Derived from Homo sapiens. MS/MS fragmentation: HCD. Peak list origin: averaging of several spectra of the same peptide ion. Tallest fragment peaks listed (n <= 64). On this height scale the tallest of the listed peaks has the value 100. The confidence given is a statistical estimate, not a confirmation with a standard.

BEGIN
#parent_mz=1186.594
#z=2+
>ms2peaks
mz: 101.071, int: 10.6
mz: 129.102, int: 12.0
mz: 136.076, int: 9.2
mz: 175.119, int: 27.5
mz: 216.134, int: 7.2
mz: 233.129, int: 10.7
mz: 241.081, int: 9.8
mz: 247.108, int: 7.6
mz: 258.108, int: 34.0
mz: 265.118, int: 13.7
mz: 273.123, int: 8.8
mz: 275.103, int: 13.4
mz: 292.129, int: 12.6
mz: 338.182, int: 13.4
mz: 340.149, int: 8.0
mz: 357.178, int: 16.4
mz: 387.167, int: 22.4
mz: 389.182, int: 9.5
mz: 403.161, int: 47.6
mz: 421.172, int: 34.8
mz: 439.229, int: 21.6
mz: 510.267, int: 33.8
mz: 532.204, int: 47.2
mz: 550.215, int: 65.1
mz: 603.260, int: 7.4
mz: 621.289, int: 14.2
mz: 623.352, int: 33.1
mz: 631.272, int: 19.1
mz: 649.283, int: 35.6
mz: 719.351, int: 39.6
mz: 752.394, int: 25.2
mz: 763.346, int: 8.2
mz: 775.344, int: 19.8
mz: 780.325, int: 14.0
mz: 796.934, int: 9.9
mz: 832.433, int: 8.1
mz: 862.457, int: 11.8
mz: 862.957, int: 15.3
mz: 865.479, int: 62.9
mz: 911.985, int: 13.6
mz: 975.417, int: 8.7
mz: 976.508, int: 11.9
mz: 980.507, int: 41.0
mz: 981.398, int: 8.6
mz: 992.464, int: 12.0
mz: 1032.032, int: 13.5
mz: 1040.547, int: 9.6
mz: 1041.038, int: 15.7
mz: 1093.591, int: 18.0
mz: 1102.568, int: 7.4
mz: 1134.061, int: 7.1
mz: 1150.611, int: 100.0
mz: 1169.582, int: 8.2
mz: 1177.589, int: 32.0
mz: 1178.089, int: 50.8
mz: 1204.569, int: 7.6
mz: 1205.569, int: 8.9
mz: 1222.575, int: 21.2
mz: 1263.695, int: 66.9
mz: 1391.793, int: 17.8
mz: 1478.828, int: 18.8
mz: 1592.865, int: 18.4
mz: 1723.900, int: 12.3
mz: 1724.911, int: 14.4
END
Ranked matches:
1) EYQEVMNSKLGLDIEIATYR - 0.99
Formula: C104H166N26O35S | Matched intensity: 84%
Peak annotations: 101.07 [Imm-Q], 136.08 [Imm-Y], 175.12 [y1], 216.13 [int(SK)], 258.11 [int(QE)], 265.12 [a2], 275.10 [b2-H2O], 292.13 [int(YQ)], 338.18 [y2], 357.18 [int(QEV)], 403.16 [b3-H2O], 421.17 [b3], 439.23 [y3], 510.27 [y4], 532.20 [b4-H2O], 550.22 [b4], 621.29 [a5], 623.35 [y5], 631.27 [b5-H2O], 649.28 [b5], 752.39 [y6], 780.33 [b6], 796.93 [y14++], 862.46 [y15++], 862.96 [y15++ M+1], 865.48 [y7], 911.99 [y16++], 976.51 [y17++], 980.51 [y8], 981.40 [b8], 1032.03 [y18-NH3++], 1040.55 [y18++], 1041.04 [y18++ M+1], 1093.59 [y9], 1150.61 [y10], 1177.59 [parent-H2O++], 1178.09 [parent-NH3++], 1204.57 [b10-H2O], 1205.57 [b10-H2O M+1], 1222.58 [b10], 1263.70 [y11], 1391.79 [y12], 1478.83 [y13], 1592.87 [y14], 1723.90 [y15], 1724.91 [y15 M+1]